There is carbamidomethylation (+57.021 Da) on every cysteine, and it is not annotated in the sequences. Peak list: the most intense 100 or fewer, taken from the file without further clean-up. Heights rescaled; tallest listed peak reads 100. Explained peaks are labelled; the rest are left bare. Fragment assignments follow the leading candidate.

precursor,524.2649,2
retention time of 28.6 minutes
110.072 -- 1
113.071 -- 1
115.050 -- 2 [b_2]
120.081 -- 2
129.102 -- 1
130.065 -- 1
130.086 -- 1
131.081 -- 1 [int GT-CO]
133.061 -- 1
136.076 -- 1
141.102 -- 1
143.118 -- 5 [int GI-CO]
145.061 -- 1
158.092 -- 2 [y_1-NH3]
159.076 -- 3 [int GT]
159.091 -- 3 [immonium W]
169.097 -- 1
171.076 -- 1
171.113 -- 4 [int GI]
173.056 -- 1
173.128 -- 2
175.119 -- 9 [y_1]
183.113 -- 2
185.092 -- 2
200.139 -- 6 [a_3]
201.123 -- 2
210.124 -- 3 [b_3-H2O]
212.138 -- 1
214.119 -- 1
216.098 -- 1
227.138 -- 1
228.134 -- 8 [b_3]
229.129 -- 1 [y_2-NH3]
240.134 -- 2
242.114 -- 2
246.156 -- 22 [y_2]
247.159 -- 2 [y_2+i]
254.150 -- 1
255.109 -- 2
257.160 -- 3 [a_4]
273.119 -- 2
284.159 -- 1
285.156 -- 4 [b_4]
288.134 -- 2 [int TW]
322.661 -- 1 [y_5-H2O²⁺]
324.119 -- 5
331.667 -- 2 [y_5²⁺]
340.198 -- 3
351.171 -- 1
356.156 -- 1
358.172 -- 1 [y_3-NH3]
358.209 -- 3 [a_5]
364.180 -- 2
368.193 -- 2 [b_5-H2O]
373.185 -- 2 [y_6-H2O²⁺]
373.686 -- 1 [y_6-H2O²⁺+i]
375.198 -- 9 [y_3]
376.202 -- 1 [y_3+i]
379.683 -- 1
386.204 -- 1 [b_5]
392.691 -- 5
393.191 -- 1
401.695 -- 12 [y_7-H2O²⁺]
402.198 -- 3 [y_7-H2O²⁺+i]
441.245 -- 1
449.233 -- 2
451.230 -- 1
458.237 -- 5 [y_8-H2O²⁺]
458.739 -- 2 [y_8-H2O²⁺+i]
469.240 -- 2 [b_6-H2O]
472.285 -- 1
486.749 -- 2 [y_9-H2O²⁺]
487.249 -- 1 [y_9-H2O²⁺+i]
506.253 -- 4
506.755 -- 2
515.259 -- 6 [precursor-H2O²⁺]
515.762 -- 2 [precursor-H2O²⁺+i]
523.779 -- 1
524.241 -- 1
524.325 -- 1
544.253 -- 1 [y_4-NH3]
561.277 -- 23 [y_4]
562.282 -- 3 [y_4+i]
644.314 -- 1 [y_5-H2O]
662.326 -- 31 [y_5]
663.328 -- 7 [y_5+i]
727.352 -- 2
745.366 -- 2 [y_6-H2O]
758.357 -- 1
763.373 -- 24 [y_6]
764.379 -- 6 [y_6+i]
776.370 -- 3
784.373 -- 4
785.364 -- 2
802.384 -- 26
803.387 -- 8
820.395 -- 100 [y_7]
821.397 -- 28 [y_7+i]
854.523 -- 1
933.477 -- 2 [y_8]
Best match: GGIGTTWEAR, probability 99%
Modified residues: none
Formula: C45H70N14O15
Calculated monoisotopic mass: 1046.5145 Da
Precursor error: +0.7 ppm
Explained intensity: 76%
Bonds covered: 8 of 9
Protein match: Possible beta-1,3-glucanase (Rv0315, O07242)
Organism: Mycobacterium tuberculosis

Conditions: Organisms in this study: Homo sapiens and Mycobacterium tuberculosis H37Rv. Recorded for this sample: material: exhaled breath condensate; extract: total protein, trypsin digest. Cleaved with trypsin. The mass spectrometer was Q Exactive HF-X.